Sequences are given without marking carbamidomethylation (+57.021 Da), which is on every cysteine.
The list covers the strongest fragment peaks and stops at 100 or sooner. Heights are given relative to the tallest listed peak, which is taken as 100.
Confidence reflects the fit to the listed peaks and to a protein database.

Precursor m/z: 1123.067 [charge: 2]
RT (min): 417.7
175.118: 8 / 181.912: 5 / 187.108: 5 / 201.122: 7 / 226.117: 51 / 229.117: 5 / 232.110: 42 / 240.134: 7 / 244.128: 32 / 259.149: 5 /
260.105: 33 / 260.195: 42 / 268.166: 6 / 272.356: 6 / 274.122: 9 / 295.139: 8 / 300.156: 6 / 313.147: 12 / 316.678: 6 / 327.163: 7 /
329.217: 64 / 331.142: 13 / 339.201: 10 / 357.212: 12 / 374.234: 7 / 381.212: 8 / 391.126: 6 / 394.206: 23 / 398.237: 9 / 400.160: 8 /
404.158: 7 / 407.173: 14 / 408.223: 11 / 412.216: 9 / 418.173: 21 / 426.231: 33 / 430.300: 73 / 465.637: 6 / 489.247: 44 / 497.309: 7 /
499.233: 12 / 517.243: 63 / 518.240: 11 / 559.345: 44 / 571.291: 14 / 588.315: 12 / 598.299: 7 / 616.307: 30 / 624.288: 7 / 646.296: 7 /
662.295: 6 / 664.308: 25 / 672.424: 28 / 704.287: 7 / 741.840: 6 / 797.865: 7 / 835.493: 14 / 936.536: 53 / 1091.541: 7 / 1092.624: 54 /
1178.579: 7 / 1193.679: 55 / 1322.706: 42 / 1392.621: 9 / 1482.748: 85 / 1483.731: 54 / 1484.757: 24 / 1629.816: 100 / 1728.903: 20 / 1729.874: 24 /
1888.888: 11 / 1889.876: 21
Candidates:
1) VSGLCVFCETGVTYIEGLLK, 99%
Formula: C100H161N23O31S2
Explained intensity: 74%
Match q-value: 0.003
Precursor neutral mass: 2244.119 Da
Order not shown by the fragments: V1-S2, G11-V12, G17-L18, L19-K20
Matched peaks:
| m/z | ion |
|---|---|
| 260.195 | y2 |
| 430.300 | y4 |
| 559.345 | y5 |
| 672.424 | y6 |
| 835.493 | y7 |
| 936.536 | y8 |
| 1092.624 | y10 |
| 1193.679 | y11 |
| 1322.706 | y12 |
| 1482.748 | y13 |
| 1629.816 | y14 |
| 1728.903 | y15 |
| 1888.888 | y16 |
| 187.108 | b2 |
| 244.128 | b3 |
| 357.212 | b4 |
| 517.243 | b5 |
| 616.307 | b6 |
| 226.117 | b3-H2O |
| 339.201 | b4-H2O |
| 499.233 | b5-H2O |
| 598.299 | b6-H2O |
| 1392.621 | b13-H2O |
| 329.217 | a4 |
| 489.247 | a5 |
| 588.315 | a6 |
| 201.122 | internal-VT |
| 232.110 | internal-CV-CO |
| 260.105 | internal-CV |
| 274.122 | internal-LC |
| 300.156 | internal-IEG |
| 331.142 | internal-GLC |
| 391.126 | internal-CET |
| 407.173 | internal-CVF |
| 418.173 | internal-SGLC |
| 1889.876 | y16 isotope |

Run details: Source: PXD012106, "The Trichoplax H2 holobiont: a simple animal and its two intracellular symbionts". The material is from Trichoplax sp. H2. Sample details: material: whole animals. The digest was prepared with trypsin. Peptides were fragmented with HCD and the spectra were recorded on Q Exactive.